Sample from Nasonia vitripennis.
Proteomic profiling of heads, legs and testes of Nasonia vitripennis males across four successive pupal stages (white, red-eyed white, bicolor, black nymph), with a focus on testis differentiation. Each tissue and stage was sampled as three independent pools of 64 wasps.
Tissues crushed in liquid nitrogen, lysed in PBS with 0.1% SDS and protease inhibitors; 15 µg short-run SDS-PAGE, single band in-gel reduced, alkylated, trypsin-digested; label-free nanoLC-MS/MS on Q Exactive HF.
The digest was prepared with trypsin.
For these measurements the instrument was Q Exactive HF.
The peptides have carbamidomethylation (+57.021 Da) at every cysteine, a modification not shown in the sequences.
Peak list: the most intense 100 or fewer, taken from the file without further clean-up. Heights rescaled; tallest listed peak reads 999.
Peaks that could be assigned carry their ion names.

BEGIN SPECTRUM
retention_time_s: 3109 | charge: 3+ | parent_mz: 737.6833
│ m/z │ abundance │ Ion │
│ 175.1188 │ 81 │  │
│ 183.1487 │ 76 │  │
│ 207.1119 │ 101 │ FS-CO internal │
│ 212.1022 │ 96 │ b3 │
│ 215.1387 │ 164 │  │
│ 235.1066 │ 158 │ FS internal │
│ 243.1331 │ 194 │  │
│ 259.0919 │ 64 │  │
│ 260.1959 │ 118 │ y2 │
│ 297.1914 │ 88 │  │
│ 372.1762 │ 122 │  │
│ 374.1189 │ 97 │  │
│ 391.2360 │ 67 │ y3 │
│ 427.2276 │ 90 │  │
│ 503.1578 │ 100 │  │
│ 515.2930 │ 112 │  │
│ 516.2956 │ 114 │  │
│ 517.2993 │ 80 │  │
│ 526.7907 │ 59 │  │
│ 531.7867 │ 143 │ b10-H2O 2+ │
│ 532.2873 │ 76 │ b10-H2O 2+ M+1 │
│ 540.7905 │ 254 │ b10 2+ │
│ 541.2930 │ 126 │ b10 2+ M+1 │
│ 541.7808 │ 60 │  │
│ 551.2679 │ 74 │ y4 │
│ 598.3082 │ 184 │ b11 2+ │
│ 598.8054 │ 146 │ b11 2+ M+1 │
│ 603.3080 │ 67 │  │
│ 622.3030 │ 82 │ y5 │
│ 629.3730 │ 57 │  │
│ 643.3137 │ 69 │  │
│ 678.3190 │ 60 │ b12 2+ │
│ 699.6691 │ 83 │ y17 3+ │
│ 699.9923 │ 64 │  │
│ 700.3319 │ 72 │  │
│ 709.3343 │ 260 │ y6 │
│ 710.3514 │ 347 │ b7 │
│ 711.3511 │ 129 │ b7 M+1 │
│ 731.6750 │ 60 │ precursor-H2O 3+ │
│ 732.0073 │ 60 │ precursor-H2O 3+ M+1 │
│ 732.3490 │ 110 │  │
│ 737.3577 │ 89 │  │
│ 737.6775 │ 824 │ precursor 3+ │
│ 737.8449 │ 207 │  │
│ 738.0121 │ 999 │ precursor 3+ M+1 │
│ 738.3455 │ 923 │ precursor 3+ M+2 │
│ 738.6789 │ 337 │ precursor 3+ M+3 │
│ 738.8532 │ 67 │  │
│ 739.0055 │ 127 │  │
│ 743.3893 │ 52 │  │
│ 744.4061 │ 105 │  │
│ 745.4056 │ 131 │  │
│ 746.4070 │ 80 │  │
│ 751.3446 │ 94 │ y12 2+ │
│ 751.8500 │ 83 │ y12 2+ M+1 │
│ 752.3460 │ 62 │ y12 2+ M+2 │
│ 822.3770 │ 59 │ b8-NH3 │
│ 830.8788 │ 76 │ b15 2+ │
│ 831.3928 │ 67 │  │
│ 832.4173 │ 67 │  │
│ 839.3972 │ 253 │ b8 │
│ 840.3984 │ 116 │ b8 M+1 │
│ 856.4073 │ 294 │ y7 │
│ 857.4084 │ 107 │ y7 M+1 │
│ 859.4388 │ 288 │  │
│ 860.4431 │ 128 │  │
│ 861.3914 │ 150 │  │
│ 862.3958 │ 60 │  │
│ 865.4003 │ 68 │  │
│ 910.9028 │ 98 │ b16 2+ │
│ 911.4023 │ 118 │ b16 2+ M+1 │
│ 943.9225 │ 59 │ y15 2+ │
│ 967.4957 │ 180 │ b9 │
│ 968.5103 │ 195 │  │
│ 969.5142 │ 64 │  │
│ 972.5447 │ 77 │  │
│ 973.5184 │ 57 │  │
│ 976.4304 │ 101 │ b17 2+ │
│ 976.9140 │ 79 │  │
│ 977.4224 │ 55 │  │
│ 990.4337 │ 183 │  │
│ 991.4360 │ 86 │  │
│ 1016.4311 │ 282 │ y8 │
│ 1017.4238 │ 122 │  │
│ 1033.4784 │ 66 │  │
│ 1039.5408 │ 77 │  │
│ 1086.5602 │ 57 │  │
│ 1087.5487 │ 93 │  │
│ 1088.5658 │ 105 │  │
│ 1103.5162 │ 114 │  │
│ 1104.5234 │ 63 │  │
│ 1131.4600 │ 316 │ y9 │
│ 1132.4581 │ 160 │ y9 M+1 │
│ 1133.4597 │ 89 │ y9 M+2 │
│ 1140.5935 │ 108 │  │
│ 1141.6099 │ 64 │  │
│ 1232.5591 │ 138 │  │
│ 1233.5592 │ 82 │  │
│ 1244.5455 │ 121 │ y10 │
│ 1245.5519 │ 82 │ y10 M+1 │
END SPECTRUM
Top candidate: GGPINRDEKLDCFSACMLK
Est. probability: 99%
Lower-ranked matches: none found
Modified residues: only the fixed ones
Mass error: -0.1 ppm
Intensity explained: 61%
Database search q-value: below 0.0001
Species: Nasonia vitripennis
Further peaks fit a co-eluting peptide: IEELEEEVEAER, charge 2, m/z 737.85; its peaks: 175.1188 y1, 243.1331 b2, 372.1762 b3, 603.3080 y5, 732.3490 y6, 861.3914 y7, 990.4337 y8, 1103.5162 y9, 1232.5591 y10